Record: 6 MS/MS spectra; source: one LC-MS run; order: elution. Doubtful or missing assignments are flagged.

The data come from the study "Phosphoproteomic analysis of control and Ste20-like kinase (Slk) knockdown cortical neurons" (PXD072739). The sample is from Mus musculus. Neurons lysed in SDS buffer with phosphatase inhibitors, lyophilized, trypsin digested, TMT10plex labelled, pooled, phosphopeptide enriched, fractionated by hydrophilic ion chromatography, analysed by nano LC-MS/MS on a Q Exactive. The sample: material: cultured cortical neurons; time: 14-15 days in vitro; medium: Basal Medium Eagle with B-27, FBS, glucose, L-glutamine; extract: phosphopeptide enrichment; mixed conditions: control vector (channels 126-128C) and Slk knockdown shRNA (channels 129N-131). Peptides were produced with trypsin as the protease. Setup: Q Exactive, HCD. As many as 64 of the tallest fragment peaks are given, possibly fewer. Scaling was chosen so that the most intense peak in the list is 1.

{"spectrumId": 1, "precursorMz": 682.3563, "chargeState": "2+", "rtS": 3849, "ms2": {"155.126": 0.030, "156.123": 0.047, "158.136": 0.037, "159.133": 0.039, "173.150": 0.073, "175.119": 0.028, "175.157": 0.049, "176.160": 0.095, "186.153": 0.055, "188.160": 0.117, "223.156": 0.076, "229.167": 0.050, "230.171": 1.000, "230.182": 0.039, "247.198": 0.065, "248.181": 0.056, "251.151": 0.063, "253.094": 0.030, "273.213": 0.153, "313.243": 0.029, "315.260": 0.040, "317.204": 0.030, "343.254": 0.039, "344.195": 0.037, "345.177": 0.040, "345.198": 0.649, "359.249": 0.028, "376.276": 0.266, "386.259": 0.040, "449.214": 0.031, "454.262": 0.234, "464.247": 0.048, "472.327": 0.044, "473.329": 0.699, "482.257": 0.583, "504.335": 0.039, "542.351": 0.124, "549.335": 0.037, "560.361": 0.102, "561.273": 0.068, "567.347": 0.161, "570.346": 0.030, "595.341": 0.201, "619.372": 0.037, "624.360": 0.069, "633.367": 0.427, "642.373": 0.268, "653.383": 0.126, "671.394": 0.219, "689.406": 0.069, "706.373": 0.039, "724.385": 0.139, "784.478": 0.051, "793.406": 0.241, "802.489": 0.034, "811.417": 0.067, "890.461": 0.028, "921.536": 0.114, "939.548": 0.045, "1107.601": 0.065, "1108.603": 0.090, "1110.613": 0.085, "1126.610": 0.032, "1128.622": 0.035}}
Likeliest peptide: (tmt)-DHIES(ph)PK(tmt)
ID confidence: 99%
Share of listed intensity explained: 68%; Cleavages seen: 6 of 6; Taxon: Mus musculus
Annotated peaks: {"376.276": "y1 +K(tmt)", "473.329": "y2 +P", "345.198": "b1 +(tmt)-D", "482.257": "b2 +H", "595.341": "b3 +I", "724.385": "b4 +E", "359.249": "y1-NH3", "542.351": "y3-H3PO4", "671.394": "y4-H3PO4", "784.478": "y5-H3PO4", "921.536": "y6-H3PO4", "464.247": "b2-H2O", "706.373": "b4-H2O", "793.406": "b5-H3PO4", "890.461": "b6-H3PO4", "317.204": "a1", "454.262": "a2", "567.347": "a3", "633.367": "precursor-H3PO4(2+)", "223.156": "HI-CO internal", "251.151": "HI internal", "230.171": "tag ion"}

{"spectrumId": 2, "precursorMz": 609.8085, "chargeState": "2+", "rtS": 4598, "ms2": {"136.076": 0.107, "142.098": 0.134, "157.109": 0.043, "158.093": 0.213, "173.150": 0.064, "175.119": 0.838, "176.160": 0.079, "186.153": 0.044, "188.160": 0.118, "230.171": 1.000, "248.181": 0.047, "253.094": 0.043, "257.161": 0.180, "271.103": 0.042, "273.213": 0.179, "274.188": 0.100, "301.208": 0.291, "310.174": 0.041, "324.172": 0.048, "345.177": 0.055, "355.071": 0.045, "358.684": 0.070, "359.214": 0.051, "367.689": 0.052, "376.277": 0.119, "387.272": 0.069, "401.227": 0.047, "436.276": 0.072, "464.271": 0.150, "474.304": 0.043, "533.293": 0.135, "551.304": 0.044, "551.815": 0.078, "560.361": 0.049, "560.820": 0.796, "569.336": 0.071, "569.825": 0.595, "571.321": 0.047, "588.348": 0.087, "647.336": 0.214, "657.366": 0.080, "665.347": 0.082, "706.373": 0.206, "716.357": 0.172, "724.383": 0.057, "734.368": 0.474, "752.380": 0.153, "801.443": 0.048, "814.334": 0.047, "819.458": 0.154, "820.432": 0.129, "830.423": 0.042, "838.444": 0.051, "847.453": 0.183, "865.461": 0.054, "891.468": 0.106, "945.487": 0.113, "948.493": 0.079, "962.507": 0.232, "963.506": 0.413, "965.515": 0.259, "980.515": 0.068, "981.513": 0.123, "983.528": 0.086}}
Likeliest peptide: (tmt)-AYS(ph)NSIVR
ID confidence: 99%
Share of listed intensity explained: 55%; Cleavages seen: 7 of 7; Taxon: Mus musculus
Annotated peaks: {"175.119": "y1 +R", "274.188": "y2 +V", "387.272": "y3 +I", "474.304": "y4 +S", "588.348": "y5 +N", "301.208": "b1 +(tmt)-A", "464.271": "b2 +Y", "157.109": "y1-H2O", "158.093": "y1-NH3", "257.161": "y2-NH3", "571.321": "y5-NH3", "657.366": "y6-H3PO4", "820.432": "y7-H3PO4", "533.293": "b3-H3PO4", "647.336": "b4-H3PO4", "734.368": "b5-H3PO4", "814.334": "b5-H2O", "847.453": "b6-H3PO4", "273.213": "a1", "436.276": "a2", "560.820": "precursor-H3PO4(2+)", "136.076": "immonium Y", "230.171": "tag ion"}

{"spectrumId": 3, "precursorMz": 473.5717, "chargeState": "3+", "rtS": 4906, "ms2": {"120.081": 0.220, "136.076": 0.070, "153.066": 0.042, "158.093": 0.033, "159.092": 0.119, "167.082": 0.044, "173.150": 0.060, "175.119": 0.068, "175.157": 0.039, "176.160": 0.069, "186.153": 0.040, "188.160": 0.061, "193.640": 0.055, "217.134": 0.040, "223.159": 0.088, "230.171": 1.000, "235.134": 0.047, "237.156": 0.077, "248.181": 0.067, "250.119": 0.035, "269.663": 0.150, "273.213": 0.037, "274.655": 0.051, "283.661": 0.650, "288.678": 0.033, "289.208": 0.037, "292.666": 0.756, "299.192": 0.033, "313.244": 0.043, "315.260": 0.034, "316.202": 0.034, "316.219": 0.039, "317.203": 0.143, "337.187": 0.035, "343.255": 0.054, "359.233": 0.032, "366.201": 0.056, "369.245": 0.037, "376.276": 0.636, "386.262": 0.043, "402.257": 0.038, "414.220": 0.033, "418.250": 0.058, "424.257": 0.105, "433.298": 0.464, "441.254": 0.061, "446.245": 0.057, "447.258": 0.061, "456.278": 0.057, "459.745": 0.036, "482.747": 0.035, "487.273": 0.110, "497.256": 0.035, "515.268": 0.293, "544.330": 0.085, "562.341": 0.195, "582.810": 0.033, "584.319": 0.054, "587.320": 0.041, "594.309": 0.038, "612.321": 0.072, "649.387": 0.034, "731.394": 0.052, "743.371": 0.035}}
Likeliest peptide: (tmt)-SES(ph)PFEGK(tmt)
ID confidence: 99%
Share of listed intensity explained: 45%; Cleavages seen: 5 of 7; Taxon: Mus musculus
Annotated peaks: {"376.276": "y1 +K(tmt)", "433.298": "y2 +G", "562.341": "y3 +E", "317.203": "b1 +(tmt)-S", "446.245": "b2 +E", "544.330": "y3-H2O", "515.268": "b3-H3PO4", "612.321": "b4-H3PO4", "289.208": "a1", "418.250": "a2", "120.081": "immonium F", "230.171": "tag ion"}

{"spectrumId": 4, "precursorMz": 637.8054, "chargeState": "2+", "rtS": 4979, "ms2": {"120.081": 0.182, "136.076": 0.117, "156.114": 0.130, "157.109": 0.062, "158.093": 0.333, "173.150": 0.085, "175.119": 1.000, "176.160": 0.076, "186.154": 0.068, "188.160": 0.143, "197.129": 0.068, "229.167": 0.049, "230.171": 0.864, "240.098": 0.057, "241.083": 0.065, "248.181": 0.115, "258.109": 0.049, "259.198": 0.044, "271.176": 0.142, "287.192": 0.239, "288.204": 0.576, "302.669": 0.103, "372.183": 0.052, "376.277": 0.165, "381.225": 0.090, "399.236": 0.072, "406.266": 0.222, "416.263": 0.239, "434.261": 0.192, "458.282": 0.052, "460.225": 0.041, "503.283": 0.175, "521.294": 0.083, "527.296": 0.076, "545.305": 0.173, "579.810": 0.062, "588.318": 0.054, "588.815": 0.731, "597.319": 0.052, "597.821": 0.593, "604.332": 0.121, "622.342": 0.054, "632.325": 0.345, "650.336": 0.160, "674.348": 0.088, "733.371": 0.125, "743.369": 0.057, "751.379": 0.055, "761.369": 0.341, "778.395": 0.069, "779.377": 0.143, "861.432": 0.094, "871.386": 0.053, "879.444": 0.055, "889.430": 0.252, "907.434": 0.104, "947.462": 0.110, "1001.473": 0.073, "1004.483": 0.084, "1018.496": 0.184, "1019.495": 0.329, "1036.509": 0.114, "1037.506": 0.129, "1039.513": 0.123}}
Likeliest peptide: (tmt)-GFS(ph)EEQLR
ID confidence: 99%
Share of listed intensity explained: 59%; Cleavages seen: 7 of 7; Taxon: Mus musculus
Annotated peaks: {"175.119": "y1 +R", "288.204": "y2 +L", "416.263": "y3 +Q", "545.305": "y4 +E", "674.348": "y5 +E", "287.192": "b1 +(tmt)-G", "434.261": "b2 +F", "157.109": "y1-H2O", "158.093": "y1-NH3", "271.176": "y2-NH3", "399.236": "y3-NH3", "527.296": "y4-H2O", "743.369": "y6-H3PO4", "503.283": "b3-H3PO4", "632.325": "b4-H3PO4", "761.369": "b5-H3PO4", "889.430": "b6-H3PO4", "259.198": "a1", "406.266": "a2", "588.815": "precursor-H3PO4(2+)", "240.098": "EQ-H2O internal", "258.109": "EQ internal", "120.081": "immonium F", "230.171": "tag ion"}

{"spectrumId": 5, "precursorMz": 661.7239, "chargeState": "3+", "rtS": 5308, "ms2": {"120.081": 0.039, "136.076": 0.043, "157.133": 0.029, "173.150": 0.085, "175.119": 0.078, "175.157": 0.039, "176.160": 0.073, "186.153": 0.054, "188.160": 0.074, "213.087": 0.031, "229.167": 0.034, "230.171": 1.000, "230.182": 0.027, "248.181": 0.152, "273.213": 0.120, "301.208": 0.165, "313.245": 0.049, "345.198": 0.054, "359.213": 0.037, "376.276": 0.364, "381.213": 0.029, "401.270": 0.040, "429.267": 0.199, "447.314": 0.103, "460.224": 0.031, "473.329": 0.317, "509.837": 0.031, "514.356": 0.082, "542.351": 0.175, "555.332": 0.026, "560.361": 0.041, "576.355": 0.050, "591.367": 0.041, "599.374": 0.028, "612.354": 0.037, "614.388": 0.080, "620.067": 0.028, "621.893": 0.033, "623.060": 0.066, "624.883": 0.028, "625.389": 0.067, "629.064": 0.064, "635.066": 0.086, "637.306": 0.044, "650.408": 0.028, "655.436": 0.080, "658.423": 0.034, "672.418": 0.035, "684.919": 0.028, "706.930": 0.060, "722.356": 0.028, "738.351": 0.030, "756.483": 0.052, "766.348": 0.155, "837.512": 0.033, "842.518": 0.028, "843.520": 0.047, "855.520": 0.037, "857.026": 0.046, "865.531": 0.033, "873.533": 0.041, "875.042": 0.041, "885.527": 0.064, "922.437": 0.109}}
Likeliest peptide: (tmt)-AQIITEK(tmt)T(ph)SPK(tmt)
ID confidence: 80%
Close rivals: (tmt)-AQIITEK(tmt)TS(ph)PK(tmt) (15%)
The site of the modification is ambiguous.
Taxon: Mus musculus
Annotated peaks under the best match: {"376.276": "y1 +K(tmt)", "473.329": "y2 +P", "560.361": "y3 +S", "301.208": "b1 +(tmt)-A", "429.267": "b2 +Q", "542.351": "b3 +I", "655.436": "b4 +I", "756.483": "b5 +T", "885.527": "b6 +E", "621.893": "b7(2+) +K(tmt)", "672.418": "y8-H3PO4(2+)", "706.930": "b9-H3PO4(2+)", "273.213": "a1", "401.270": "a2", "514.356": "a3", "629.064": "precursor-H3PO4(3+)", "230.171": "tag ion"}

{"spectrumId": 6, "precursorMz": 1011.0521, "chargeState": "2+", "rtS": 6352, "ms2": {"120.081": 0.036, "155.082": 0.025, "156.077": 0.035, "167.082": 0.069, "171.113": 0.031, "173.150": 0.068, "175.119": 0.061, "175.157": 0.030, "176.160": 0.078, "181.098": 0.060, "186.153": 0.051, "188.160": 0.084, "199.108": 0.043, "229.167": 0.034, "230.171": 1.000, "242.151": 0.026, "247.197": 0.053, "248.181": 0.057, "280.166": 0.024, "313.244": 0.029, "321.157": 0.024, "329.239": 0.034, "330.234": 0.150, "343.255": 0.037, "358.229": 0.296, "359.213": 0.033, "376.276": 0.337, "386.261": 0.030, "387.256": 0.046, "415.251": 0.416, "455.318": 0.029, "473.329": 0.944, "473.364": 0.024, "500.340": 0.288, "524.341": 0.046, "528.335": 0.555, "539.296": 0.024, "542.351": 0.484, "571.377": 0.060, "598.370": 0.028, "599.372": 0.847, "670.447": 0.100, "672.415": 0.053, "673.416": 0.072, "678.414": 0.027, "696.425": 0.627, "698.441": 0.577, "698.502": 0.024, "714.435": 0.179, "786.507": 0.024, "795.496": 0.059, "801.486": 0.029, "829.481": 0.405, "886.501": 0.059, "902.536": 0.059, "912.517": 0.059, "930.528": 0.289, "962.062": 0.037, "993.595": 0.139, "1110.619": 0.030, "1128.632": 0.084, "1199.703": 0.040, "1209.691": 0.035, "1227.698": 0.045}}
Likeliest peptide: (tmt)-QGIAVMTPTVPGS(ph)PK(tmt)
ID confidence: 99%
Share of listed intensity explained: 85%; Cleavages seen: 11 of 14; Taxon: Mus musculus
Annotated peaks: {"376.276": "y1 +K(tmt)", "473.329": "y2 +P", "358.229": "b1 +(tmt)-Q", "415.251": "b2 +G", "528.335": "b3 +I", "599.372": "b4 +A", "698.441": "b5 +V", "829.481": "b6 +M", "930.528": "b7 +T", "1128.632": "b9 +PT", "1227.698": "b10 +V", "455.318": "y2-H2O", "542.351": "y3-H3PO4", "696.425": "y5-H3PO4", "795.496": "y6-H3PO4", "993.595": "y8-H3PO4", "912.517": "b7-H2O", "1110.619": "b9-H2O", "1209.691": "b10-H2O", "330.234": "a1", "387.256": "a2", "500.340": "a3", "571.377": "a4", "670.447": "a5", "801.486": "a6", "902.536": "a7", "1199.703": "a10", "962.062": "precursor-H3PO4(2+)", "155.082": "PG internal", "171.113": "GI internal", "181.098": "TP-H2O internal", "199.108": "TP internal", "242.151": "GIA internal", "230.171": "tag ion"}